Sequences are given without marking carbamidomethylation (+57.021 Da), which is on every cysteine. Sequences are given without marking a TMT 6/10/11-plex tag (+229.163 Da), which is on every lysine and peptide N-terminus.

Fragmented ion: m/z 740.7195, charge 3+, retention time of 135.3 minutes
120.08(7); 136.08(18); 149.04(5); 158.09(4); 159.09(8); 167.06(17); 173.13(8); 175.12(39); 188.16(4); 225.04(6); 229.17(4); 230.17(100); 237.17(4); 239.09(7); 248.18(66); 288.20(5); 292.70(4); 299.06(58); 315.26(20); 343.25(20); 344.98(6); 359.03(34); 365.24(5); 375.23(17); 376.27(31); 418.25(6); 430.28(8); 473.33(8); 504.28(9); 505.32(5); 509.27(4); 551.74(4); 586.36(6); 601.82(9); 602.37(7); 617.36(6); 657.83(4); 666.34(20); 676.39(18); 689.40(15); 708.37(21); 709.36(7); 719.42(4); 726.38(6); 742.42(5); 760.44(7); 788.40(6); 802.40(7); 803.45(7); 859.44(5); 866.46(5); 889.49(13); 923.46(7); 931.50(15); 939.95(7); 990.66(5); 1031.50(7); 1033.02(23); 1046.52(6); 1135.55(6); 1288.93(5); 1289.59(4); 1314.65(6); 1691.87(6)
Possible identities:
  ISATSAEERDQWIESIR (prob. 99%)
Precursor error: -0.8 ppm
Protein match: Cytohesin-4 (CYTH4, Q9UIA0)
Protein positions: 355-371
Annotated peaks:
230.17,tag ion
175.12,y1
666.34,y10++
343.25,b1
315.26,a1
375.23,y3
931.50,y7
689.40,b5
889.49,b7
504.28,y4
601.82,y9++
473.33,a3
159.09,W immonium
430.28,b2
602.37,b4
760.44,b6
923.46,b14++
709.36,b11++
803.45,y6
802.40,b12++
1046.52,y8
617.36,y5
1314.65,y10-NH3
288.20,y2
742.42,b6-H2O
657.83,y10-NH3++
158.09,y1-NH3

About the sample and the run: The sample material stems from Homo sapiens. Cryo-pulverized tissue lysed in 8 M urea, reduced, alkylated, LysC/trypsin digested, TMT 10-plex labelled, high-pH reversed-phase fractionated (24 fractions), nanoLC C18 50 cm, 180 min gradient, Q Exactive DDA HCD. Conditions of this sample: material: lung tissue; clinical group: never-smoker lung adenocarcinoma without EGFR or ALK alteration; extract: tryptic peptides, high-pH reversed-phase fraction, global proteome; fraction: 5. enzyme=trypsin. Fragmentation by HCD; spectra measured on Q Exactive.